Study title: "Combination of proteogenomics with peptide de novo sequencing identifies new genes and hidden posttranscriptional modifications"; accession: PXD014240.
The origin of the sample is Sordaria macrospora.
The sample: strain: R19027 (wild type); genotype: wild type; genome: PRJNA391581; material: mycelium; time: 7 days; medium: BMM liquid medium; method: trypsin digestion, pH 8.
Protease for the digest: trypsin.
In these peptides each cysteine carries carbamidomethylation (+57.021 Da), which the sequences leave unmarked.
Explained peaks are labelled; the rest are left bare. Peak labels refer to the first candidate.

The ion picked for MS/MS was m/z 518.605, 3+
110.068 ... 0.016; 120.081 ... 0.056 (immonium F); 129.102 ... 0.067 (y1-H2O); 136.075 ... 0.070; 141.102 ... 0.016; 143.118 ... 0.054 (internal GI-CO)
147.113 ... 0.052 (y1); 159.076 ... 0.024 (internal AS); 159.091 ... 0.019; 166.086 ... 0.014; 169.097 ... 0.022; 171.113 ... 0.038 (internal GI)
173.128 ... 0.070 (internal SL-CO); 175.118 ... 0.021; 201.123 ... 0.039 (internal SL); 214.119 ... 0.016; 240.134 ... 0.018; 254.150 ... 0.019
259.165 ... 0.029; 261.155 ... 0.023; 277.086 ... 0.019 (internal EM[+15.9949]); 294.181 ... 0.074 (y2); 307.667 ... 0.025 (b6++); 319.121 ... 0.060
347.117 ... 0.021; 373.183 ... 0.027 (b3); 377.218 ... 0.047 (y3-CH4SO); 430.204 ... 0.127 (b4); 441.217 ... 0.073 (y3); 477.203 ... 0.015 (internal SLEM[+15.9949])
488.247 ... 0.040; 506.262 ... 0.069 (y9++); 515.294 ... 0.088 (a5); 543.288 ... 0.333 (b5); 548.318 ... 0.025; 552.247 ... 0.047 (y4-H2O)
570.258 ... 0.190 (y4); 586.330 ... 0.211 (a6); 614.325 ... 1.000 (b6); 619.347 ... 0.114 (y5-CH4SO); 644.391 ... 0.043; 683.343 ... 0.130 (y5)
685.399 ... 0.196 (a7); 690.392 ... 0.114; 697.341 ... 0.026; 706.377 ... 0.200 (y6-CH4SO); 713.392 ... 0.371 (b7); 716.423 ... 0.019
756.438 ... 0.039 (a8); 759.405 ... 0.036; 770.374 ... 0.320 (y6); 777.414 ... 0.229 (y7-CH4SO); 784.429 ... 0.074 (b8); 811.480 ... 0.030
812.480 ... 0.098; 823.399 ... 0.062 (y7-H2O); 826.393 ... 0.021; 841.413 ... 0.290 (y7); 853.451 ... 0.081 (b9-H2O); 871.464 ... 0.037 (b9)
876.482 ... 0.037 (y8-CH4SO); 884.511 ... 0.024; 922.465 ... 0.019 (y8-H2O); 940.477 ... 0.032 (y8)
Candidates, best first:
#1 RSEGIAVASLEM[+15.9949]FK - firm
Formula: C67H112N18O22S | Bonds covered: 11 of 13 | Source protein: Uncharacterized protein (SMACR_03939, A0A8S9A350) | Protein positions: 211-224 | Residues the ladder does not order: R1-E3